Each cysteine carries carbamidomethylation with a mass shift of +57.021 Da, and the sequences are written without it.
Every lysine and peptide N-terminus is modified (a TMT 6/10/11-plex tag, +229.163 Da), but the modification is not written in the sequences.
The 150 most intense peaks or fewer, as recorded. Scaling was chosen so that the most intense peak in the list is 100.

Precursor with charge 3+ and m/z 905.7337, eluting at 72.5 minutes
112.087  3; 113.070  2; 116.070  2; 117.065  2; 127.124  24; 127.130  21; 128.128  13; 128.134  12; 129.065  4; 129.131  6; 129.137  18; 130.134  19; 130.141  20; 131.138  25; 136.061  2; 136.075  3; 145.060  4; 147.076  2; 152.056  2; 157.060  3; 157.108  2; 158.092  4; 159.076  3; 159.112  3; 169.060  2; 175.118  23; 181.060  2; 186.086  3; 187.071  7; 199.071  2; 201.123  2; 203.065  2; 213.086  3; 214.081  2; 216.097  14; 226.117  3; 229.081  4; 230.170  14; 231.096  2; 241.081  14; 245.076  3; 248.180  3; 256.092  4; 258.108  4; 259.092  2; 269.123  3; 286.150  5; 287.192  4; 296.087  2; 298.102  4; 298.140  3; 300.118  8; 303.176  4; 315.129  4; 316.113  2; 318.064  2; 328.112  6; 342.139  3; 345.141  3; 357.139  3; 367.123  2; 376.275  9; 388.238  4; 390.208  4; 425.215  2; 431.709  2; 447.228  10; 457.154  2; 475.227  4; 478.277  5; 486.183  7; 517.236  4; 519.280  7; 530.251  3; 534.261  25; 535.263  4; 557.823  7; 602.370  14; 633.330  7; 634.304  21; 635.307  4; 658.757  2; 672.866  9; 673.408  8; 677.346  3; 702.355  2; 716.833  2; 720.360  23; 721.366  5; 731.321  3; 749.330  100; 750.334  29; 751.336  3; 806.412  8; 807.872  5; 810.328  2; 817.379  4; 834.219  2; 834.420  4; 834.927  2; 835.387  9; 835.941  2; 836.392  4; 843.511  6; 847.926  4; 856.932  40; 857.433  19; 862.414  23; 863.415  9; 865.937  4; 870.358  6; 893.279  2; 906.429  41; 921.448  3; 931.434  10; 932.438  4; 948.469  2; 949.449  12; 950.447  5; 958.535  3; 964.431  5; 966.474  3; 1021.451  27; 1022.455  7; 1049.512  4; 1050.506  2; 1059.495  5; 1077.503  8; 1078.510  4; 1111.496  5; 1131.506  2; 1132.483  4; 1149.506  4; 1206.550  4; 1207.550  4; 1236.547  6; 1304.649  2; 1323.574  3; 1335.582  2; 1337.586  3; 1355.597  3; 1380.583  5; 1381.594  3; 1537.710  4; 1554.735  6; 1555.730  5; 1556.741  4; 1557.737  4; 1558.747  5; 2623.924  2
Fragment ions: 175.118 [y1]; 303.176 [y2]; 390.208 [y3]; 447.228 [y4]; 534.261 [y5]; 633.330 [y6]; 720.360 [y7]; 835.387 [y8]; 964.431 [y9]; 1021.451 [y10]; 1149.506 [y11]; 1236.547 [y12]; 1323.574 [y13]; 1380.583 [y14]; 287.192 [b1]; 388.238 [b2]; 519.280 [b3]; 634.304 [b4]; 749.330 [b5]; 862.414 [b6]; 949.449 [b7]; 1077.503 [b8]; 1206.550 [b9]; 1335.582 [b10]; 157.108 [y1-18]; 158.092 [y1-17]; 286.150 [y2-17]; 517.236 [y5-17]; 702.355 [y7-18]; 817.379 [y8-18]; 1131.506 [y11-18]; 1132.483 [y11-17]; 731.321 [b5-18]; 931.434 [b7-18]; 1059.495 [b8-18]; 834.420 [a6]; 921.448 [a7]; 1049.512 [a8]; 117.065 [internal-GS-28]; 145.060 [internal-GS]; 159.076 [internal-EG-28]; 169.060 [internal-EG-18]; 186.086 [internal-QG]; 187.071 [internal-EG]; 201.123 [internal-IS]; 203.065 [internal-DS]; 216.097 [internal-SQ]; 231.096 [internal-EE-28]; 241.081 [internal-EE-18]; 245.076 [internal-ED]; 258.108 [internal-QE]; 259.092 [internal-EE]; 298.102 [internal-EEG-18]; 315.129 [internal-QGE]; 316.113 [internal-EEG]; 345.141 [internal-SQE]; 112.087 [immonium R-17]; 230.170 [intact tag]; 127.124 [reporter]; 127.130 [reporter]; 128.128 [reporter]; 128.134 [reporter]; 129.131 [reporter]; 129.137 [reporter]; 130.134 [reporter]; 130.141 [reporter]; 131.138 [reporter]; 535.263 [y5 isotope]; 635.307 [b4 isotope]; 721.366 [y7 isotope]; 750.334 [b5 isotope]; 751.336 [b5 2nd isotope]; 836.392 [y8 isotope]; 863.415 [b6 isotope]; 932.438 [b7-18 isotope]; 950.447 [b7 isotope]; 1022.455 [y10 isotope]; 1078.510 [b8 isotope]; 1207.550 [b9 isotope]; 1381.594 [y14 isotope]
Top hit: GTMDDISQEEGSSQGEDSVSGSQR (0.99)
Modified residues: only the fixed ones; Theoretical neutral mass: 2714.1776 Da; Precursor error: +0.6 ppm; Bonds covered: 23 of 23; From protein: Structural maintenance of chromosomes protein 1A (SMC1A, Q14683); Protein's organism: Homo sapiens

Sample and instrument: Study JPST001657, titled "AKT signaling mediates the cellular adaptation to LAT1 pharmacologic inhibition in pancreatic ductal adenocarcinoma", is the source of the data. Species sampled: Homo sapiens. Recorded for this sample: strain: MIA PaCa-2; material: cells. Proteolysis: trypsin. The instrument in this experiment was Q Exactive.